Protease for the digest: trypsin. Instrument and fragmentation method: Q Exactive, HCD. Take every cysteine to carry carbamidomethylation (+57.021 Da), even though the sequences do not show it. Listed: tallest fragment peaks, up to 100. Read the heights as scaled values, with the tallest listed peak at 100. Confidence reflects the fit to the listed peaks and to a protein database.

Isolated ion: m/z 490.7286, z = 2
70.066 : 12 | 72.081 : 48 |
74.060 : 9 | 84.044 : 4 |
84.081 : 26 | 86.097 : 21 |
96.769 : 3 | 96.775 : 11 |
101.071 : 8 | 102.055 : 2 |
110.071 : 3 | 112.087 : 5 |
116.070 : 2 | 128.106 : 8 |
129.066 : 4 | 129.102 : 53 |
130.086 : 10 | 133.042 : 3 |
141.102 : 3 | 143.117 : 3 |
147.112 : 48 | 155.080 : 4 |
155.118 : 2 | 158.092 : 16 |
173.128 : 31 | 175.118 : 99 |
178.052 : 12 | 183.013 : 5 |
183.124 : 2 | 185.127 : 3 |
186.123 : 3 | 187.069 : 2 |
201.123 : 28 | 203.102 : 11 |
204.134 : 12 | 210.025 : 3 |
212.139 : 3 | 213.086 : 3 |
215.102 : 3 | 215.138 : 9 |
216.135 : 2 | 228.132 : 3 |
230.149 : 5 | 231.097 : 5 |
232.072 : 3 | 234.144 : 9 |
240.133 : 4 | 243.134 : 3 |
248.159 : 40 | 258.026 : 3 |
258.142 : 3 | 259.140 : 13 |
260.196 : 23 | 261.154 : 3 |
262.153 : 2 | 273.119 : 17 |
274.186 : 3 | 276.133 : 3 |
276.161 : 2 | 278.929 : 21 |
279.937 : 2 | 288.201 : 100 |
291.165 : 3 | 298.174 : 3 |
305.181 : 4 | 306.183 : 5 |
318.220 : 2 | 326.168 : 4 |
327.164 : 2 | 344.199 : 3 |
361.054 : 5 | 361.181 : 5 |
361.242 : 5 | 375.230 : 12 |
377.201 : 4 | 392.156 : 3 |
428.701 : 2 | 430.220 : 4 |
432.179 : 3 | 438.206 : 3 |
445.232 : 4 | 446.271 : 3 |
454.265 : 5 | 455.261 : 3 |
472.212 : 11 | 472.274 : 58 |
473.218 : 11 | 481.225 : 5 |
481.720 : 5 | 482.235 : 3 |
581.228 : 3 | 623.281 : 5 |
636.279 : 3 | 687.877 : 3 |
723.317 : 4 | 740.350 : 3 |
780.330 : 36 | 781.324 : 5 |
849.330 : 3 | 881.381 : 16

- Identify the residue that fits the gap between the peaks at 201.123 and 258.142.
  For a gap of 57.019, the match is glycine (G), with residue mass 57.021.

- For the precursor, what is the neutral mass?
  Computed: 979.443 Da. Method: (m/z − 1.00728) × 2.

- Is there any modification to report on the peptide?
  Yes. To be listed: deamidation on N7.

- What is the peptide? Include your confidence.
  VTGSSGN[Deamidated]TEK
Est. probability: 0.95
Competing matches: none

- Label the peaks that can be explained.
  y1 147.11, y3 377.20, y6 636.28, y7 723.32, y8 780.33, y9 881.38, b2 201.12, b3 258.14, y1-H2O 129.10, y1-NH3 130.09, b3-H2O 240.13, b4-H2O 327.16, a2 173.13, a3 230.15, parent-H2O^2 481.72, Imm-V 72.08, Imm-T 74.06, Imm-E-H2O 84.04, Imm-K-NH3 84.08, Imm-E 102.06

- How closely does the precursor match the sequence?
  The m/z calculates to 490.7302, so the error is -3.2 ppm.

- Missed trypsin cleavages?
  Missed sites: 0.

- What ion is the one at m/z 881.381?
  The signal at m/z 881.381 corresponds to y9, namely the last 9 residues (TGSSGNTEK), charge 1+.